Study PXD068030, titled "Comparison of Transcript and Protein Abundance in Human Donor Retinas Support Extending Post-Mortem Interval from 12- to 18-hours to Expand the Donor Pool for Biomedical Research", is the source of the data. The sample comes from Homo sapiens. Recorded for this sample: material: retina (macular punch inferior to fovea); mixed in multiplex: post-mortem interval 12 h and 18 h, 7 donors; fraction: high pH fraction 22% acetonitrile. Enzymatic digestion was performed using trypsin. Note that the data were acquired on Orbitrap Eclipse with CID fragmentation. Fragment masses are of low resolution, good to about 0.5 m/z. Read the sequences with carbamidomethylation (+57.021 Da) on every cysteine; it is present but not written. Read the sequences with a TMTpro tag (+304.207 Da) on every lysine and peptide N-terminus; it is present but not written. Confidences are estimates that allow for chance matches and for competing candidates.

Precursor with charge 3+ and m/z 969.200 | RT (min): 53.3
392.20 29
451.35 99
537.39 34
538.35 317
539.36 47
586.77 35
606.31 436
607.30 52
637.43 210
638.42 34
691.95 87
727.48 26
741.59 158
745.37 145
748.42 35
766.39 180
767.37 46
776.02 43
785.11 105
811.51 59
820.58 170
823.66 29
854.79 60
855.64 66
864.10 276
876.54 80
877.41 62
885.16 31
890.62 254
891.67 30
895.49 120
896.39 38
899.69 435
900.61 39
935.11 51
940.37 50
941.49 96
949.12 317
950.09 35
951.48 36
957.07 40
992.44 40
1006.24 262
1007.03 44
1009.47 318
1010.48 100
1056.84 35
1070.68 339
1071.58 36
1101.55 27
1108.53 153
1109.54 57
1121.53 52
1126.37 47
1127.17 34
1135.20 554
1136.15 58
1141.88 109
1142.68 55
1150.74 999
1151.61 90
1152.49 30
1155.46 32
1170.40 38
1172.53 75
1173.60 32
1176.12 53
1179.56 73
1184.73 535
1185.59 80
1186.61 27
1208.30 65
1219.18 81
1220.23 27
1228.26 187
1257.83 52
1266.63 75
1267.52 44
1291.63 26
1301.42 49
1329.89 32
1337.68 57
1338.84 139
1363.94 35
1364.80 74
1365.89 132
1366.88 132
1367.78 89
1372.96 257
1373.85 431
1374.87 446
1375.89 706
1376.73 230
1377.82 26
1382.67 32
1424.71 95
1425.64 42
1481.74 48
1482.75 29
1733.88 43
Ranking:
1) SVDNRPQAPLVSASAVNEEVSK (very high, 99%)
Mods: only the fixed ones
Formula: C112[13C]14H211N31[15N]4O42
Calculated monoisotopic mass: 2904.5802 Da
Share of listed intensity explained: 64%
Backbone bonds with an ion: 18 of 21
Species: Homo sapiens
Measured neutral mass: 2904.578 Da
Annotated peaks: b1 (392.20); y1 (451.35); y2 (538.35); y2 13C (539.36); b8++ (586.77); b3 (606.31); b3 13C (607.30); y3 (637.43); y3 13C (638.42); b10++ (691.95); b11++ (741.59); y4-H2O (748.42); y4 (766.39); y4 13C (767.37); b12++ (785.11); b13++ (820.58); b14++ (864.10); b5 (876.54); b15-H2O++ (890.62); y5 (895.49); y5 13C (896.39); b15++ (899.69); b16++ (949.12); y6-NH3 (992.44); b17++ (1006.24); y6 (1009.47); y6 13C (1010.48); b18++ (1070.68); b7 (1101.55); y7 (1108.53); y7 13C (1109.54); b19++ (1135.20); y19++ (1150.74); b8 (1172.53); b8 13C (1173.60); y8 (1179.56); b20++ (1184.73); y20++ (1208.30); b21-H2O++ (1219.18); b21++ (1228.26); y21++ (1257.83); y9 (1266.63); y9 13C (1267.52); y10 (1337.68); b10-H2O (1364.80); b10 (1382.67); y11 (1424.71); y11 13C (1425.64); b11 (1481.74); b11 13C (1482.75); y14 (1733.88)